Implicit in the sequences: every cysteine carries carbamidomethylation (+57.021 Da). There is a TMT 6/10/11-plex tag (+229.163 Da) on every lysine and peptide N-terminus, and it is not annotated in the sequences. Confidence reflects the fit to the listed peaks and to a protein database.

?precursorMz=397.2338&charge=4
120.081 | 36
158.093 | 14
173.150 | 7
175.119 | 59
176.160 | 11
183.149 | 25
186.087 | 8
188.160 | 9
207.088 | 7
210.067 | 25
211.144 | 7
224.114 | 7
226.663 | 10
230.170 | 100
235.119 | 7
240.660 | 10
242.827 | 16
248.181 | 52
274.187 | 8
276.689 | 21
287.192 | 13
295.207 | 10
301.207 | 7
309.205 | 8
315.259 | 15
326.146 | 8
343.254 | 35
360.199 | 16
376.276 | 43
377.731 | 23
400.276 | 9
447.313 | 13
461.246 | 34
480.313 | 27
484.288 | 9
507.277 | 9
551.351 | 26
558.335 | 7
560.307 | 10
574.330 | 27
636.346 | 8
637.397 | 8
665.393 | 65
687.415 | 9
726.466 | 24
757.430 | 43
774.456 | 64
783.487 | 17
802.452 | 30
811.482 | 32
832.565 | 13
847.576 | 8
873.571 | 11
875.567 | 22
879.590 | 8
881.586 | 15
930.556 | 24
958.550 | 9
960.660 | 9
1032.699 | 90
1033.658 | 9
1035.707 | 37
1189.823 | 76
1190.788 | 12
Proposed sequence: LHANHPLLTGQR, high, 99%
Elemental formula: C67[13C]4H117N22[15N]O18
Precursor error: +0.6 ppm
Observed mass: 1584.906 Da
Order not shown by the fragments: G10-Q11
Interpreted peaks: y1-NH3 at 158.093 | y1 at 175.119 | intact tag at 230.170 | b2++ at 240.660 | a1 at 315.259 | b1 at 343.254 | y3 at 360.199 | y4 at 461.246 | b2 at 480.313 | b3 at 551.351 | y5 at 574.330 | a4 at 637.397 | b4 at 665.393 | y6 at 687.415 | a5 at 774.456 | b5 at 802.452

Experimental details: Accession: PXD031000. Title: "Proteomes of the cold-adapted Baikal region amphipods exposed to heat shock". Sample details: organism: Eulimnogammarus cyaneus; material: whole body; mixed conditions: heat shock (24.6 °C, 24 h), control 6 °C before and after exposition, pooled reference. Proteolysis: trypsin. The peptides were measured on Q Exactive. Multiply charged fragments may be listed at their singly charged m/z, since the data were charge-deconvoluted.